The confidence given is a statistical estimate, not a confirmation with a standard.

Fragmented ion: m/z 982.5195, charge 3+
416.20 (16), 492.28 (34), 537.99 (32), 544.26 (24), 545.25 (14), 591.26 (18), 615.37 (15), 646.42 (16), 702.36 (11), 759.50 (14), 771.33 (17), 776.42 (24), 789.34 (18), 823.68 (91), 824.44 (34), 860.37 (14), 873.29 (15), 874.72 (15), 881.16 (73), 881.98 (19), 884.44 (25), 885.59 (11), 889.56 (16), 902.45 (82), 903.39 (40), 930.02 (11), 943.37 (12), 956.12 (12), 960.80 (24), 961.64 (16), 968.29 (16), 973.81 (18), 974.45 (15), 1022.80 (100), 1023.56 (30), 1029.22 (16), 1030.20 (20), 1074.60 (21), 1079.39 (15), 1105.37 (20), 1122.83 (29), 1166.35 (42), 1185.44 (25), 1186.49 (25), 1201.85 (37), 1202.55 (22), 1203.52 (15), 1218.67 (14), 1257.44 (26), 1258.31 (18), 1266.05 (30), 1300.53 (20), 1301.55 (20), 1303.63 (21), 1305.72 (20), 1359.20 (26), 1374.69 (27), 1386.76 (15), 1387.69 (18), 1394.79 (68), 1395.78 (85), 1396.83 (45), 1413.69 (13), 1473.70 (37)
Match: [+229.1629]-WQASSLPADDLC[+125.0477]TENAIMLK[+229.1629]R (99%)
Mods: a TMT 6/10/11-plex tag on the N-terminus, N-ethylmaleimide on C12 and a TMT 6/10/11-plex tag on K20; Formula: C123[13C]8H211N31[15N]2O39S2; Monoisotopic mass: 2944.5192 Da; Precursor mass error: +5.9 ppm; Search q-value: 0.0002; Measured neutral mass: 2944.537 Da
Peak identities:
- b1, 416.20
- y7^2, 537.99
- b2, 544.26
- b3, 615.37
- b4, 702.36
- y4-17, 759.50
- b5-18, 771.33
- y4, 776.42
- b5, 789.34
- y11^2, 823.68
- y12^2, 881.16
- b6-18, 884.44
- b6-18 isotope, 885.59
- y5, 889.56
- b6, 902.45
- b6 isotope, 903.39
- y6, 960.80
- y6 isotope, 961.64
- y14^2, 973.81
- y15^2, 1022.80
- b16^2, 1029.22
- y7, 1074.60
- y16^2, 1079.39
- y17^2, 1122.83
- y18^2, 1166.35
- b9, 1185.44
- y19^2, 1201.85
- y20^2, 1266.05
- b10, 1300.53
- b10 isotope, 1301.55
- b11, 1413.69

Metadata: The sample material stems from Mus musculus. Proteolysis: trypsin. Fragment spectra were generated by CID and measured on LTQ Orbitrap Velos. Fragment masses are of low resolution, good to about 0.5 m/z.